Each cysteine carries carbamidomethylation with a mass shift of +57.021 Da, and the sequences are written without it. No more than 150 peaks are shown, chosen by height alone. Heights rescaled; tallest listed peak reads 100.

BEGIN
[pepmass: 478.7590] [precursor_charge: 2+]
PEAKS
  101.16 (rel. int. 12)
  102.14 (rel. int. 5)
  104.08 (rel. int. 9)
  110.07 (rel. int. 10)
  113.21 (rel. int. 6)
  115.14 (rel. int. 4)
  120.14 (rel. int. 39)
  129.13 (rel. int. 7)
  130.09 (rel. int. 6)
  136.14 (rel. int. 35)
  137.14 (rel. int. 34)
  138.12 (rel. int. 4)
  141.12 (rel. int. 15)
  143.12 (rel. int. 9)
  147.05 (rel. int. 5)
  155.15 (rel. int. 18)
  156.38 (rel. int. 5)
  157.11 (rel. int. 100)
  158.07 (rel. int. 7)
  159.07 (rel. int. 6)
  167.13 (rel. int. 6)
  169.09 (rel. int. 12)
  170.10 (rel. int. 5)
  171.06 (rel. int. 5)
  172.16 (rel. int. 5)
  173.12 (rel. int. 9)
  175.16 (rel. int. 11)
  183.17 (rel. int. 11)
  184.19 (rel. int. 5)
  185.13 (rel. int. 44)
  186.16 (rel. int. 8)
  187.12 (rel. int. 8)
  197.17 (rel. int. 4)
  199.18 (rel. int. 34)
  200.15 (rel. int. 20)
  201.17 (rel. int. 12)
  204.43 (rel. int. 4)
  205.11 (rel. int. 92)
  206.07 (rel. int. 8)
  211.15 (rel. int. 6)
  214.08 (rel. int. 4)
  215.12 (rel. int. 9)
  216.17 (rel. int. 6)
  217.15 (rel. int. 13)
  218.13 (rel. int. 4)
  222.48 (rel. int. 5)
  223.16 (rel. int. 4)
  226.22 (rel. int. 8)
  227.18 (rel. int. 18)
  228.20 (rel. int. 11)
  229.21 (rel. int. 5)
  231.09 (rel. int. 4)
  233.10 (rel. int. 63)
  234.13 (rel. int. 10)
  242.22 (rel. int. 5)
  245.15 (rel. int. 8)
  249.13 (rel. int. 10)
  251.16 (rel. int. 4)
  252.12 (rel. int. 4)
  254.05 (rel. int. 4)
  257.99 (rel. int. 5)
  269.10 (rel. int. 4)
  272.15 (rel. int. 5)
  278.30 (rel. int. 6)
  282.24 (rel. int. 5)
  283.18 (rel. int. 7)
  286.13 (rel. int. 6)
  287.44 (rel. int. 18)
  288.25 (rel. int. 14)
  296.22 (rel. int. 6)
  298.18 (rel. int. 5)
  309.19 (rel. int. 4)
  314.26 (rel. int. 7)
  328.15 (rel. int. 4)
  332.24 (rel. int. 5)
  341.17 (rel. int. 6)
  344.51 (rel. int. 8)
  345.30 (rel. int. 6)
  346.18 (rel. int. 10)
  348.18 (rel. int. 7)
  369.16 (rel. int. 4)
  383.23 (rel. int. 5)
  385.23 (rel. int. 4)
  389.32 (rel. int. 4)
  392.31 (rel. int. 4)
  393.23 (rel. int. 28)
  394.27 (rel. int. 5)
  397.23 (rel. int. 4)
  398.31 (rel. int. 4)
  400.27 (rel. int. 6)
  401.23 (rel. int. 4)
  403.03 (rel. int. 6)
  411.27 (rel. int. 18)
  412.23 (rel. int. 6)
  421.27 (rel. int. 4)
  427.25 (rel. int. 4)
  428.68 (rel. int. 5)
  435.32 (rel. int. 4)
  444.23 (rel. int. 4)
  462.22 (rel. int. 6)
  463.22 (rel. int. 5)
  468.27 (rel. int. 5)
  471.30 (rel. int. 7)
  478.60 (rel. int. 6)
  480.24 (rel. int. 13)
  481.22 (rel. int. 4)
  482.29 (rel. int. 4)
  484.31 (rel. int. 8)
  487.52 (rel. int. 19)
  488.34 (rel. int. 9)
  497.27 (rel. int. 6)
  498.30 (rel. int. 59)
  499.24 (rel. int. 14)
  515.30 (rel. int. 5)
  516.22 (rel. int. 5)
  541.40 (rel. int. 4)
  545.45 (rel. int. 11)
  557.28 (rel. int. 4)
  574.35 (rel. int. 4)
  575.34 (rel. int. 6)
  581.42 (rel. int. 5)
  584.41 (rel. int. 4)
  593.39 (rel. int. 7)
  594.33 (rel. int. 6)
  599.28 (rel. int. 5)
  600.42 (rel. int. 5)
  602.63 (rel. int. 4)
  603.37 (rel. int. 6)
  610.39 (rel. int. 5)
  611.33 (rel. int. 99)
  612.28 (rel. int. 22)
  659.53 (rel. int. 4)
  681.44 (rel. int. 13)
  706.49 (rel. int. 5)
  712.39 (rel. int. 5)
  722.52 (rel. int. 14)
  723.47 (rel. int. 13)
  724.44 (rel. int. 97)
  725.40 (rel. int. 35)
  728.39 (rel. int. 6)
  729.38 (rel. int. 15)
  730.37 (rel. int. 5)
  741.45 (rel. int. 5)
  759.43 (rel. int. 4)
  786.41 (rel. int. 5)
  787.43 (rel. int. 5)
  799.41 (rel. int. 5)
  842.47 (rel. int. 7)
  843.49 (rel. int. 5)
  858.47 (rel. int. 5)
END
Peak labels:
- M immonium, 104.08
- y1-H2O, 167.13
- y1, 185.13
- a2, 205.11
- b2-H2O, 215.12
- b2, 233.10
- y2-H2O, 296.22
- y2, 314.26
- b3-H2O, 328.15
- b3, 346.18
- y3-H2O, 393.23
- y3, 411.27
- y3 iso1, 412.23
- y4, 498.30
- y4 iso1, 499.24
- y5-H2O, 593.39
- y5, 611.33
- y5 iso1, 612.28
- y6, 724.44
- y6 iso1, 725.40
Proposed sequence: TMIISPER[Label:13C(6)15N(4)]
Conf.: firm
Mods: a heavy SILAC label on R8; Elemental formula: C34[13C]6H71N7[15N]4O13S; Theoretical neutral mass: 955.5036 Da; Mass error: -0.2 ppm; Stretches of unproven order: T1-M2

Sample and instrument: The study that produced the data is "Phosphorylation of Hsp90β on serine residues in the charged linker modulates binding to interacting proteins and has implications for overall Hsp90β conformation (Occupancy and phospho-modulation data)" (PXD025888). The sample comes from Homo sapiens. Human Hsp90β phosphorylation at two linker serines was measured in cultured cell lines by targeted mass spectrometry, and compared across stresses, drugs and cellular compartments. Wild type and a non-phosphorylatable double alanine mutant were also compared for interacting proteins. The mass spectrometer was Orbitrap Fusion. Fragment tolerance: 0.5 m/z.